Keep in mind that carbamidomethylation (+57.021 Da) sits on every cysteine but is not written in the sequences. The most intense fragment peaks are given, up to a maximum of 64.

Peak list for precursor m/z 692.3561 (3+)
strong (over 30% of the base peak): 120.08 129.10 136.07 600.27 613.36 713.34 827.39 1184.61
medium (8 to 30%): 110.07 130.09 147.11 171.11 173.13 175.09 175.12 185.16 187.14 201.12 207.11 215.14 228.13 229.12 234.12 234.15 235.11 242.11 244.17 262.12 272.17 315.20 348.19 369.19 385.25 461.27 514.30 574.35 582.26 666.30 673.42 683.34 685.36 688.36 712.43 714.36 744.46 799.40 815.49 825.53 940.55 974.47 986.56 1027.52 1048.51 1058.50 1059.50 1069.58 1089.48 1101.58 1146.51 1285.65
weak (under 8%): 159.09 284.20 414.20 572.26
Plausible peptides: {"RPDGSSINFDGNAAVLLNSK": "99%"}
PTMs: none
Elemental formula: C88H143N27O31
Calculated mass: 2074.0443 Da
Error: +1.0 ppm
Matched intensity: 49%
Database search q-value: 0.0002
Measured neutral mass: 2074.046 Da
Order not fixed by the main ion series: R1-D3, G4-S6, I7-N8
Annotated peaks: 147.11 [y1+], 234.15 [y2+], 348.19 [y3+], 461.27 [y4+], 574.35 [y5+], 673.42 [y6+], 744.46 [y7+], 815.49 [y8+], 986.56 [y10+], 1101.58 [y11+], 369.19 [b3+], 600.27 [b6+], 827.39 [b8+], 414.20 [b8++], 974.47 [b9+], 1089.48 [b10+], 1146.51 [b11+], 666.30 [b13++], 129.10 [y1-H2O+], 130.09 [y1-NH3+], 582.26 [b6-H2O+], 799.40 [a8+], 171.11 [int. AV], 228.13 [int. IN], 262.12 [int. NF], 284.20 [int. AVL], 120.08 [imm(F)]
Probable second peptide in the scan: VTDEDLVVEIPR [z=2] - 175.12 [y1+], 201.12 [b2+], 272.17 [y2+], 385.25 [y3+], 613.36 [y5+], 712.43 [y6+], 940.55 [y8+], 1069.58 [y9+], 1184.61 [y10+]

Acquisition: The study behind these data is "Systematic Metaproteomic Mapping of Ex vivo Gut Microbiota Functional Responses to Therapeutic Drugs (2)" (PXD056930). Sample details: organism: human gut metagenome; material: feces (ex vivo cultured gut microbiota). Enzymatic digestion was performed using trypsin. Tandem mass spectra were obtained on Orbitrap Exploris 480 by means of HCD fragmentation.